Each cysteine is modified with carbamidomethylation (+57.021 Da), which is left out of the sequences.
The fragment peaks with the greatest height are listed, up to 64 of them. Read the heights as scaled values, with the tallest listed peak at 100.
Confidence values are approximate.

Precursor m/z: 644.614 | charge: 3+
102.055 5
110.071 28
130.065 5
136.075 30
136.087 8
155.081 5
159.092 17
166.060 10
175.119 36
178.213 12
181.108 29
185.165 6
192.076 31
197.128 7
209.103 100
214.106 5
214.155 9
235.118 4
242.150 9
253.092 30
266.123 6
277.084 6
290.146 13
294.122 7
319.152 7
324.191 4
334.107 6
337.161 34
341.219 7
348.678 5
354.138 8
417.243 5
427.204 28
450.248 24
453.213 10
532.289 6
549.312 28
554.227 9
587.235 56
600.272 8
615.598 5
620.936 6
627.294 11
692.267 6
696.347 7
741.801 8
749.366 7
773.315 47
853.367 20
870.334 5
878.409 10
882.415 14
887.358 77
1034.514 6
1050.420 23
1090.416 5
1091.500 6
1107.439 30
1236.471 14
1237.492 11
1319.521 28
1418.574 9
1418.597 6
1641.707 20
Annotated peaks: 175.119 = y1 +R, 290.146 = y2 +D, 427.204 = y3 +H, 214.106 = y3^2, 587.235 = y4 +C, 294.122 = y4^2, 773.315 = y5 +W, 887.358 = y6 +N, 1050.420 = y7 +Y, 1107.439 = y8 +G, 554.227 = y8^2, 1236.471 = y9 +E, 692.267 = y10^2 +M[+15.9949], 741.801 = y11^2 +V, 620.936 = y14^3 +HQL, 209.103 = b2 +AH, 337.161 = b3 +Q, 450.248 = b4 +L, 549.312 = b5 +V, 696.347 = b6 +M[+15.9949], 348.678 = b6^2, 882.415 = b8 +EG, 870.334 = y6-NH3, 1090.416 = y8-NH3, 1319.521 = y10-CH4SO, 1418.597 = y11-CH4SO, 853.367 = y13-H2O^2, 319.152 = b3-H2O, 532.289 = b5-NH3, 181.108 = a2, 214.155 = int(QL-CO), 242.150 = int(QL), 253.092 = int(HD), 266.123 = int(HQ), 277.084 = int(M[+15.9949]E), 334.107 = int(M[+15.9949]EG), 341.219 = int(QLV), 102.055 = Imm-E, 110.071 = Imm-H, 136.075 = Imm-Y, 159.092 = Imm-W
Possible sequences:
1. AHQLVM[+15.9949]EGYNWCHDR 99%
Formula: C82H118N26O25S2 | Monoisotopic mass: 1930.8203 Da | Measured neutral mass: 1930.820 Da | Stretches of unproven order: none

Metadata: Peptides were generated by digestion with trypsin. Recorded on Orbitrap Fusion Lumos.